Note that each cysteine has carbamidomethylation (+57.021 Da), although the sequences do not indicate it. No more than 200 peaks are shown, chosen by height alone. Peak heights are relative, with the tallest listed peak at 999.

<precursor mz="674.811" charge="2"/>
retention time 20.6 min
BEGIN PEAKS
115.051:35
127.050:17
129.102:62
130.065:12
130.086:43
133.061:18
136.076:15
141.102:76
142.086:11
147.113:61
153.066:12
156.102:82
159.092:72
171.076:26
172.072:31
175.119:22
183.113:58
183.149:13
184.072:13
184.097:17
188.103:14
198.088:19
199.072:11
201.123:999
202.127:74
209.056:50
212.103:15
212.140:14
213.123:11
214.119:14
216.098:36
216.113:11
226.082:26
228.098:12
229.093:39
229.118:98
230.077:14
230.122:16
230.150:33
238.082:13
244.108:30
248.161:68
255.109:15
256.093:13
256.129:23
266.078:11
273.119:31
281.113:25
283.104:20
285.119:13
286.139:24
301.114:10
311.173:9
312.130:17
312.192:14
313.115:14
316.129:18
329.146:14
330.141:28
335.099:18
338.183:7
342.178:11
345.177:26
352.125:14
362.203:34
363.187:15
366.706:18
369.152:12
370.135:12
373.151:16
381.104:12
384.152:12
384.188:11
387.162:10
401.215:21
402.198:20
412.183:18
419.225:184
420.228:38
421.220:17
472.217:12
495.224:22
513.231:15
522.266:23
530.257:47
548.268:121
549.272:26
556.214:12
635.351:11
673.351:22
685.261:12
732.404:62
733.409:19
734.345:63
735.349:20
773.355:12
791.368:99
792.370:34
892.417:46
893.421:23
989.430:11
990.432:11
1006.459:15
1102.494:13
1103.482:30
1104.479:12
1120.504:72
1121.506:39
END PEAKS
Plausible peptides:
* DIGGNTGWEGNTK (0.99)
Mods: none
Molecular formula: C56H85N17O22
Bonds covered: 11 of 12
Measured neutral mass: 1347.607 Da
Order taken from the database: D1-I2
Matched peaks: 115.051 -> int GG, 129.102 -> y1-H2O, 130.086 -> y1-NH3, 147.113 -> y1, 159.092 -> imm. W, 172.072 -> int GN, 188.103 -> int NT-CO, 198.088 -> int NT-H2O, 201.123 -> a2, 202.127 -> a2 isotope, 216.098 -> int NT, 216.113 -> int GW-CO, 229.093 -> int GGN, 229.118 -> b2, 230.122 -> b2 isotope, 230.150 -> y2-H2O, 244.108 -> int GW, 248.161 -> y2, 255.109 -> int GNT-H2O, 273.119 -> int GNT, 283.104 -> int EGN-H2O, 286.139 -> b3, 301.114 -> int EGN, 316.129 -> int WE, 330.141 -> int GGNT, 342.178 -> int IGGN, 345.177 -> y3-NH3, 362.203 -> y3, 373.151 -> int GWE, 401.215 -> y4-H2O, 402.198 -> y4-NH3, 419.225 -> y4, 420.228 -> y4 isotope, 495.224 -> y9-NH3++, 530.257 -> y5-H2O, 548.268 -> y5, 549.272 -> y5 isotope, 734.345 -> y6, 735.349 -> y6 isotope, 773.355 -> y7-H2O, 791.368 -> y7, 792.370 -> y7 isotope, 892.417 -> y8, 893.421 -> y8 isotope, 989.430 -> y9-NH3, 990.432 -> y9-NH3 isotope, 1006.459 -> y9, 1102.494 -> y11-H2O, 1103.482 -> y11-NH3, 1104.479 -> y11-NH3 isotope, 1120.504 -> y11, 1121.506 -> y11 isotope

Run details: Enzymatic digestion was performed using trypsin. Source instrument: Q Exactive.